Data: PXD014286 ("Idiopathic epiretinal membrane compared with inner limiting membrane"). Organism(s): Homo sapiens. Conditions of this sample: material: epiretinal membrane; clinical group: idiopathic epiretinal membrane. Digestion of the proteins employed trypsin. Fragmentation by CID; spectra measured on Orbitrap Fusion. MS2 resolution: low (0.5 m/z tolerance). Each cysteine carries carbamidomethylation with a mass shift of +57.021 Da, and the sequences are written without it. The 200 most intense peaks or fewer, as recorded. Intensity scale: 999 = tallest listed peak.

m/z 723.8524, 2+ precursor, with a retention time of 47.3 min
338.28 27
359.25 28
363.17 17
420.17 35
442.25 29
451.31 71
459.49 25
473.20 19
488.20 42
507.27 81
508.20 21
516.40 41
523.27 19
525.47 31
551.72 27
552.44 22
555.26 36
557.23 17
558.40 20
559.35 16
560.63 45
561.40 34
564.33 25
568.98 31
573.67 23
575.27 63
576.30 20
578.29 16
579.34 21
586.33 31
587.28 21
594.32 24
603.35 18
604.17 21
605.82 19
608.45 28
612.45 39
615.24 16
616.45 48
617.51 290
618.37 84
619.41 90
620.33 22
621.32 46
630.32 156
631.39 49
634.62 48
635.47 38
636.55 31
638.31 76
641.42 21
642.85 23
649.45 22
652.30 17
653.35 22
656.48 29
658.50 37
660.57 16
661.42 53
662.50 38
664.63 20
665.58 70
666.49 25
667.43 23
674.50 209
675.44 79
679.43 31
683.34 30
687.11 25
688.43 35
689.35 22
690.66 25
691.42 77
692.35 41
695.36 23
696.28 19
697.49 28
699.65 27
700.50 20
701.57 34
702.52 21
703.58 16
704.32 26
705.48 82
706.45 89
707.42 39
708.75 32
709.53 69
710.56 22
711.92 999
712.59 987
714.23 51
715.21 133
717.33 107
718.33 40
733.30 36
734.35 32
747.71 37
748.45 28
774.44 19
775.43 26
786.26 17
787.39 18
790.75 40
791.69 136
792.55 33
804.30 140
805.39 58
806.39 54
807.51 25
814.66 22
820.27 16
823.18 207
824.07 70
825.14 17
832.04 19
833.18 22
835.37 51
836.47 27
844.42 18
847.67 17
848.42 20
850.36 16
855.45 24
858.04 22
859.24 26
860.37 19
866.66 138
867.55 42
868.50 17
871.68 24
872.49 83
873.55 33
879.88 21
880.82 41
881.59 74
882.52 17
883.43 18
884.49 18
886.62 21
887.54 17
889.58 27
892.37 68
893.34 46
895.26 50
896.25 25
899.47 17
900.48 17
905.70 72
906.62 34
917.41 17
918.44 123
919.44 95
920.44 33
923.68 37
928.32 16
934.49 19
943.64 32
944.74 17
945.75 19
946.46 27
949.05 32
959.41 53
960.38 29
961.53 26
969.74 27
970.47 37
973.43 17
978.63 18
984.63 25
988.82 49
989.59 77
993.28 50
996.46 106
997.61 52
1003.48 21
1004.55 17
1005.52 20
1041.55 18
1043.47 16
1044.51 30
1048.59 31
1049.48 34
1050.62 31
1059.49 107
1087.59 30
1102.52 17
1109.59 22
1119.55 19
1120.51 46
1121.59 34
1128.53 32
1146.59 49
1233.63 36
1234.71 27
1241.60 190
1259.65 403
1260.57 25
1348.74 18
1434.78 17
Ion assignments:
| m/z | ion |
|---|---|
| 872.49 | b8 |
| 575.27 | y5 |
| 959.41 | b9 |
| 835.37 | y7 |
| 488.20 | y4 |
| 612.45 | b6 |
| 555.26 | b5 |
| 873.55 | b8 isotope |
| 442.25 | b4 |
| 960.38 | b9 isotope |
| 836.47 | y7 isotope |
| 594.32 | b6-H2O |
| 1005.52 | y9 |
| 576.30 | y5 isotope |
Candidate: ETPNLGPYSPCVL
Conf.: 0.30
Precursor neutral mass: 1445.690 Da